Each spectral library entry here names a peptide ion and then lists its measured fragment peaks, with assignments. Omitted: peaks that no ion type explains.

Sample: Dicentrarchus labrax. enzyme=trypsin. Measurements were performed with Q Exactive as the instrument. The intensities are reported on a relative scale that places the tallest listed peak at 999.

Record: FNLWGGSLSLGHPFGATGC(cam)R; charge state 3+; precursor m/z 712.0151
159.092: 152 "W immonium", 167.093: 32 "internal GH-CO", 173.128: 26 "internal SL-CO", 175.119: 54 "y1", 183.113: 28 "internal SL-H2O"
195.088: 38 "internal GH", 200.139: 55 "internal NL-CO", 201.123: 32 "internal SL", 228.134: 25 "internal NL", 234.124: 90 "a2"
235.119: 30 "internal HP", 245.092: 161 "b2-NH3", 262.119: 901 "b2", 272.176: 27 "internal LW-CO", 300.171: 30 "internal LW"
308.171: 24 "internal LGH", 357.193: 29 "b3-H2O", 375.202: 162 "b3", 392.171: 31 "y3", 395.203: 30 "internal SLGH"
433.202: 28 "y8^2+", 493.220: 41 "y4", 618.302: 27 "b5", 621.277: 103 "y6", 630.304: 47 "y12^2+"
757.384: 48 "b14^2+", 758.870: 51 "y15^2+", 768.343: 71 "y7", 787.380: 193 "y16^2+", 848.374: 39 "y8-NH3"
865.398: 999 "y8", 871.905: 23 "y17-NH3^2+", 872.406: 27 "y17-NH3^2+ 13C", 880.420: 110 "y17^2+", 936.959: 22 "y18^2+"
937.465: 31 "y18^2+ 13C", 1002.455: 136 "y9", 1059.476: 271 "y10", 1172.562: 81 "y11", 1259.595: 110 "y12"
1573.746: 23 "y16"
Probability: 99%

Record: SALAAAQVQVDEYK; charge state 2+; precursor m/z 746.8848
129.102: 236 "y1-H2O", 130.086: 285 "y1-NH3", 131.082: 208 "a2", 136.076: 214 "Y immonium", 143.082: 174 "internal AA"
147.113: 480 "y1", 157.134: 157 "internal AL-CO", 159.077: 497 "b2", 185.128: 189 "internal AL", 200.103: 211 "internal AQ"
215.103: 180 "internal VD", 272.160: 999 "b3", 310.176: 287 "y2", 315.203: 198 "a4", 327.202: 212 "internal VQV"
343.197: 287 "b4", 414.235: 252 "b5", 554.245: 468 "y4", 653.315: 235 "y5", 764.348: 246 "y6-NH3"
781.370: 378 "y6", 880.437: 533 "y7", 1008.499: 201 "y8", 1079.532: 426 "y9", 1150.563: 572 "y10"
1221.613: 345 "y11"
Probability: 99%

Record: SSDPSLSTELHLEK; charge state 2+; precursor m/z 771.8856
110.071: 115 "H immonium", 129.102: 188 "y1-H2O", 130.086: 55 "y1-NH3", 147.113: 176 "y1", 157.061: 279 "b2-H2O"
157.097: 149 "internal PS-CO", 167.081: 143 "internal PS-H2O", 173.129: 68 "internal SL-CO", 175.071: 144 "b2", 185.092: 365 "internal PS"
201.123: 66 "internal SL", 251.150: 69 "internal LH", 258.145: 126 "y2-H2O", 272.088: 323 "b3-H2O", 276.155: 98 "y2"
280.165: 140 "internal PSL-H2O", 282.108: 204 "internal SDP-H2O", 290.097: 160 "b3", 298.177: 141 "internal PSL", 300.119: 124 "internal SDP"
385.207: 119 "internal PSLS", 389.239: 108 "y3", 474.178: 57 "b5", 526.298: 272 "y4", 578.815: 63 "y10^2+"
627.339: 378 "y11^2+", 639.380: 206 "y5", 768.424: 173 "y6", 869.473: 332 "y7", 938.492: 63 "y8-H2O"
956.505: 999 "y8", 1069.587: 311 "y9", 1156.617: 359 "y10", 1253.669: 231 "y11"
Probability: 99%

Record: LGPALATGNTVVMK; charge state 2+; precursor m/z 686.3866
104.053: 91 "M immonium", 129.102: 327 "y1-H2O", 130.086: 94 "y1-NH3", 147.113: 397 "y1", 226.118: 458 "internal GPA"
268.165: 277 "b3", 278.153: 253 "y2", 282.181: 127 "internal PAL", 311.207: 477 "a4", 339.202: 374 "b4"
377.221: 251 "y3", 424.291: 232 "a5", 452.286: 90 "b5", 592.328: 97 "y12-H2O^2+", 601.333: 107 "y12^2+"
601.835: 121 "y12^2+ 13C", 748.400: 322 "y7", 849.449: 633 "y8", 920.486: 999 "y9", 1033.565: 371 "y10"
1104.605: 148 "y11"
Probability: 99%

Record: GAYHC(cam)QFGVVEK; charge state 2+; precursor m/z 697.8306
110.072: 565 "H immonium", 129.103: 999 "y1-H2O", 130.086: 250 "y1-NH3", 136.076: 790 "Y immonium", 147.113: 318 "y1"
258.146: 608 "y2-H2O", 375.224: 348 "y3", 401.194: 319 "a4", 429.189: 314 "b4", 552.269: 398 "y9^2+"
864.341: 411 "b7", 921.366: 342 "b8", 966.467: 470 "y8", 1020.439: 287 "b9"
Probability: 99%